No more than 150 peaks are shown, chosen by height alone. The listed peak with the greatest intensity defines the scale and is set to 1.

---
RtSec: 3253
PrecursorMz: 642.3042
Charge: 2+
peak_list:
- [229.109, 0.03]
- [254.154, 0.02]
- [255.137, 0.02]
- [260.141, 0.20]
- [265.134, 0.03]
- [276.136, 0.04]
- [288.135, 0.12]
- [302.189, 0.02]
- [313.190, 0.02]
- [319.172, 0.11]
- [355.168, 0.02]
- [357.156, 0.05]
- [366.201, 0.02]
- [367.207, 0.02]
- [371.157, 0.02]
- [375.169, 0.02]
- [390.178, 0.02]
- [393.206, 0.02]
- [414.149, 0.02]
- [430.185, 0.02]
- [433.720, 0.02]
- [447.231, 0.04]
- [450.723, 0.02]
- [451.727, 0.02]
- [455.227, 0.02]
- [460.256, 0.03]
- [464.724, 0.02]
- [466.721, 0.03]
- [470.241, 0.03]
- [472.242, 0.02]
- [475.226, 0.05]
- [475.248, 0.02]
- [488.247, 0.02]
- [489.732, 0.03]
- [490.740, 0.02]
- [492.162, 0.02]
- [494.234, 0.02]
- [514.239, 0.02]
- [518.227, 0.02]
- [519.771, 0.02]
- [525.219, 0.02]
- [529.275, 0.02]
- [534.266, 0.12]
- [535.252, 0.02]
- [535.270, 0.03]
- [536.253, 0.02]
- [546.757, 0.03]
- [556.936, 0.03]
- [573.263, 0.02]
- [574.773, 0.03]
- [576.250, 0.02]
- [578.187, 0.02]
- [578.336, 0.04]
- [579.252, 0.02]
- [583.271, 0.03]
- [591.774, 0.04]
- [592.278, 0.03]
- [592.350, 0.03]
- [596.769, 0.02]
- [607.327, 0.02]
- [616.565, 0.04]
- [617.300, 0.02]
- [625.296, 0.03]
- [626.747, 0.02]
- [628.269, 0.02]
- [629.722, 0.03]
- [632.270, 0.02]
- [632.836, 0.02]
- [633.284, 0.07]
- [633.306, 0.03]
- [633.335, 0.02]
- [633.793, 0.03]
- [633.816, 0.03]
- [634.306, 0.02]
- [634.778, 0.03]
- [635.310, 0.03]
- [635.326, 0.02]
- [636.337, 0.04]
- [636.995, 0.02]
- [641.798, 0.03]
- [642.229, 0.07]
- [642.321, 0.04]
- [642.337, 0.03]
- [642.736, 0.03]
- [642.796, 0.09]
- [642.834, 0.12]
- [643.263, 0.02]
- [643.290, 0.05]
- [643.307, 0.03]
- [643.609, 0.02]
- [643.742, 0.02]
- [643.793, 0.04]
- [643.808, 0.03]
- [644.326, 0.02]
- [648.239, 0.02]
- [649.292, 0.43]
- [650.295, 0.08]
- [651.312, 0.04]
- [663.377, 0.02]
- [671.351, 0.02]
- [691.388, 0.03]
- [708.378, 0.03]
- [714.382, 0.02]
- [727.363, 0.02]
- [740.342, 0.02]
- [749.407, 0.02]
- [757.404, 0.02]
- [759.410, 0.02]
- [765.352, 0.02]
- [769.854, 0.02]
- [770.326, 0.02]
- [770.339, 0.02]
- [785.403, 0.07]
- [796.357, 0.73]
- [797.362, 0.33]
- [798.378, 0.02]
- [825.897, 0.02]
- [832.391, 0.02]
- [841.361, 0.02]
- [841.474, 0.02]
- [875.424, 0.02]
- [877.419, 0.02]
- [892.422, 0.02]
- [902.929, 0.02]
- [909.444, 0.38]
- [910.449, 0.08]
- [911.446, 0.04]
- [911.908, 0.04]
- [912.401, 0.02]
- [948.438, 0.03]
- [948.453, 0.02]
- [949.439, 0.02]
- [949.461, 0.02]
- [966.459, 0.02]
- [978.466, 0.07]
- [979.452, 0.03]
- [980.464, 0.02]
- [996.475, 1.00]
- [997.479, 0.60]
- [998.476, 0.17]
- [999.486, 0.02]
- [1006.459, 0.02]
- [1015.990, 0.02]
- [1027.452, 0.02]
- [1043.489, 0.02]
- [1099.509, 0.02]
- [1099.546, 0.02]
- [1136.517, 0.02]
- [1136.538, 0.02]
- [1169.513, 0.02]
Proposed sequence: TWSLFDSQGSR, secure, 99%
PTMs: none; Chemical formula: C56H82N16O19; Error: -0.3 ppm; Cleavages seen: 8 of 10; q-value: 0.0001
Peak labels: 260.14 a2, 288.14 b2, 319.17 y3, 357.16 b3-H2O, 375.17 b3, 447.23 y4, 455.23 y8++, 460.26 a4, 470.24 b4-H2O, 488.25 b4, 489.73 y9-H2O++, 534.27 y5, 535.27 y5 isotope, 583.27 y10-NH3++, 591.77 y10++, 592.28 y10++ isotope, 607.33 a5, 617.30 b5-H2O, 632.27 y6-NH3, 633.31 precursor-H2O++, 635.33 b5, 649.29 y6, 650.30 y6 isotope, 796.36 y7, 797.36 y7 isotope, 892.42 y8-NH3, 909.44 y8, 910.45 y8 isotope, 911.45 y8 2nd isotope, 978.47 y9-H2O, 979.45 y9-NH3, 996.48 y9, 997.48 y9 isotope, 998.48 y9 2nd isotope, 999.49 y9 3rd isotope

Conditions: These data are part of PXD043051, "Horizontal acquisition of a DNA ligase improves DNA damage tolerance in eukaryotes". The origin of the sample is Adineta vaga. Sample conditions: material: whole animal soluble protein extract. Peptides were generated by digestion with trypsin. Source instrument: timsTOF Pro.